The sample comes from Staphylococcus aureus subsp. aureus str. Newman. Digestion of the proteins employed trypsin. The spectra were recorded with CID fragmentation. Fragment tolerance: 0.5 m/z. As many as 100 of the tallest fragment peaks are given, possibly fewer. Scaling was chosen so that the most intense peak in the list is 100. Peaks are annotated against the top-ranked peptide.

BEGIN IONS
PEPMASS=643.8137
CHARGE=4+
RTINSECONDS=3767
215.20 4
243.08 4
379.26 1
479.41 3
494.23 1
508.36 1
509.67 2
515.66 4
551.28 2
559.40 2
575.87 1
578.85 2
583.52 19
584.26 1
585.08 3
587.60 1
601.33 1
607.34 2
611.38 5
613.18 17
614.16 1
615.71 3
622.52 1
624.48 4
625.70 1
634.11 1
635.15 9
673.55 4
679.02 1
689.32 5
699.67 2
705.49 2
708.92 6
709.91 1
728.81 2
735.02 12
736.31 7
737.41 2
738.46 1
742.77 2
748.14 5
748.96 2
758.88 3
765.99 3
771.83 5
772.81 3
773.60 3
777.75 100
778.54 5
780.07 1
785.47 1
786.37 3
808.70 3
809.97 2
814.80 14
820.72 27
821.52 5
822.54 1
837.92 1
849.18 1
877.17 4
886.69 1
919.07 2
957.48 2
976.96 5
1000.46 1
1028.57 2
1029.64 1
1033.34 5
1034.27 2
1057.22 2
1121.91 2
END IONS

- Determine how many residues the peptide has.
  Residue count: 22.

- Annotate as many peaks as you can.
  a2 at 215.20, b2 at 243.08, y8++ at 479.41, y15+++ at 613.18, b11-NH3++ or y11-H2O++ at 635.15, y6 at 673.55, y12++ at 708.92, b13-H2O++ or y18+++ at 735.02, b7 at 736.31, b7 iso1 at 737.41, y20+++ at 777.75, b14++ at 808.70, y21-H2O+++ or y21-NH3+++ at 814.80, y21+++ or y7 at 820.72, b15++ at 877.17, y15++ at 919.07, y8 at 957.48, y17++ at 1033.34

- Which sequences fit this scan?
  LEGAHLDYEKENSEHFNVEIAK (very high, 99%)

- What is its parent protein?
  DNA-directed RNA polymerase subunit epsilon (rpoY, Q931U1), residues 51 to 72.